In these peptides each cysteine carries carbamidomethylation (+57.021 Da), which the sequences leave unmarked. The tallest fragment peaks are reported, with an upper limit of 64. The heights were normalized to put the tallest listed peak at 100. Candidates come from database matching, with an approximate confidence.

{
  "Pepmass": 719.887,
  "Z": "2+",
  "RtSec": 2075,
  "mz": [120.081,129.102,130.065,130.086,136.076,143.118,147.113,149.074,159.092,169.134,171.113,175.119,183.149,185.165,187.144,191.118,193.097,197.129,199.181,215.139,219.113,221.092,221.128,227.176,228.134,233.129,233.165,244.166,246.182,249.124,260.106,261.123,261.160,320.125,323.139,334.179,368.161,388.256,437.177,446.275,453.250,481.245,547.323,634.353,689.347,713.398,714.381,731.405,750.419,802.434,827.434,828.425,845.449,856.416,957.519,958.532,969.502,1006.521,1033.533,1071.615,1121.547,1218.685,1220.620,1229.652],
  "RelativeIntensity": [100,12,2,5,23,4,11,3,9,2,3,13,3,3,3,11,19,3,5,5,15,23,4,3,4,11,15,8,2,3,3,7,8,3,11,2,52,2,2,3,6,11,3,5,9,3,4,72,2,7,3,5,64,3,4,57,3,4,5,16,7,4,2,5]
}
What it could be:
1) GYFIINPSTGTIR	0.99
Chemical formula: C66H103N17O19
Source protein: Cadherin domain-containing protein (LOC421195, A0A8V0Z9A4)
Location: 1527-1539
Taxon: Gallus gallus
Observed mass: 1437.759 Da
Order not fixed by the main ion series: G1-Y2, G10-I12
Labelled peaks: y1 at 175.119; y4 at 446.275; y5 at 547.323; y6 at 634.353; y7 at 731.405; y8 at 845.449; y9 at 958.532; y10 at 1071.615; y11 at 1218.685; b2 at 221.092; b3 at 368.161; b4 at 481.245; y7-H2O at 713.398; y7-NH3 at 714.381; y8-H2O at 827.434; y8-NH3 at 828.425; a2 at 193.097; a4 at 453.250; int(TI-CO) at 187.144; int(TI-H2O) at 197.129; int(II-CO) at 199.181; int(TI) at 215.139; int(II) at 227.176; int(IN) at 228.134; int(FI-CO) at 233.165; int(FI) at 261.160; imm. F at 120.081; imm. Y at 136.076

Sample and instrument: The protein sample was treated with trypsin for digestion. For these measurements the instrument was Q Exactive HF and fragmentation was done by HCD.